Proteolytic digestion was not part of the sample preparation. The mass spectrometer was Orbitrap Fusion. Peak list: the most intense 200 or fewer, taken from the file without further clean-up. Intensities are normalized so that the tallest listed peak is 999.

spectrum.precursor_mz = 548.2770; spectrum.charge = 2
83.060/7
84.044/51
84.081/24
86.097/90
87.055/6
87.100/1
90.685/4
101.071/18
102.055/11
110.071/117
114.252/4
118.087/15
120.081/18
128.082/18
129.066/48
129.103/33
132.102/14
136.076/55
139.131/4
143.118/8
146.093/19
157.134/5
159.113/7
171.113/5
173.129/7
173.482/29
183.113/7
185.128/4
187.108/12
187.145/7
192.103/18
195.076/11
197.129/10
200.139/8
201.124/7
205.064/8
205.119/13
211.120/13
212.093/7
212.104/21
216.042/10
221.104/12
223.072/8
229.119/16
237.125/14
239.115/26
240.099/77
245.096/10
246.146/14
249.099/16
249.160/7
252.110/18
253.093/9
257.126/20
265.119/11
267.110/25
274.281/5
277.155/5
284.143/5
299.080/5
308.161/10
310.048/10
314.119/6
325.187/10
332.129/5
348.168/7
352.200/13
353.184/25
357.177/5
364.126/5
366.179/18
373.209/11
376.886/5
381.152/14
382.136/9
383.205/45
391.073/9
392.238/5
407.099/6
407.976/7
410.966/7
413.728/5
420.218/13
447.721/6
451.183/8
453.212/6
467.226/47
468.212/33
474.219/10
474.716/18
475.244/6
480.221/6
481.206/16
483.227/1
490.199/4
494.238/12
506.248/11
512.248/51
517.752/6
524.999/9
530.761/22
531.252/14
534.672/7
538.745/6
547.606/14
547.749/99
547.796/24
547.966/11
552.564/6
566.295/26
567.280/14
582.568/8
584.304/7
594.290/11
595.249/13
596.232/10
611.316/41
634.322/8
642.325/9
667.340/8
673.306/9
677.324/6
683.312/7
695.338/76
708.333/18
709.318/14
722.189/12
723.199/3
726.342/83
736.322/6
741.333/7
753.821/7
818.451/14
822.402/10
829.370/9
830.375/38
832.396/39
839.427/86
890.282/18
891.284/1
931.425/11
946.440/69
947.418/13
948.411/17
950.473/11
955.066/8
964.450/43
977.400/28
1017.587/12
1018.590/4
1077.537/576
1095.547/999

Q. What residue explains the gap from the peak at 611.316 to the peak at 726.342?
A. Here the gap is 115.026, a match for aspartate (D) with its residue mass of 115.027.

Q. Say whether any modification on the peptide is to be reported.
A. The answer is no.

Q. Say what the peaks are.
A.
  84.04 imm. E-H2O
  86.10 imm. L/I
  87.06 imm. N
  87.10 imm. L/I M+1
  101.07 a1
  102.06 imm. E
  110.07 imm. H
  132.10 y1
  229.12 y2-NH3
  239.12 b2-H2O
  240.10 b2-NH3
  246.15 y2
  257.13 b2
  352.20 b3-H2O
  353.18 b3-NH3
  357.18 internal-QLD
  366.18 y3-NH3
  381.15 internal-EHN
  383.21 y3
  420.22 y7²⁺
  467.23 b4-H2O
  468.21 b4-NH3
  474.22 b8-NH3²⁺
  475.24 y8-H2O²⁺
  480.22 internal-VEHN
  481.21 internal-DVEH
  494.24 y4-H2O
  512.25 y4
  566.30 b5-H2O
  567.28 b5-NH3
  584.30 b5
  594.29 y5-NH3
  611.32 y5
  695.34 b6-H2O
  708.33 y6-H2O
  709.32 y6-NH3
  726.34 y6
  822.40 y7-NH3
  832.40 b7-H2O
  839.43 y7
  946.44 b8-H2O
  947.42 b8-NH3
  964.45 b8
  1095.55 precursor

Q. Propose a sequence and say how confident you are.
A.
1. QQLDVEHNL (very strong)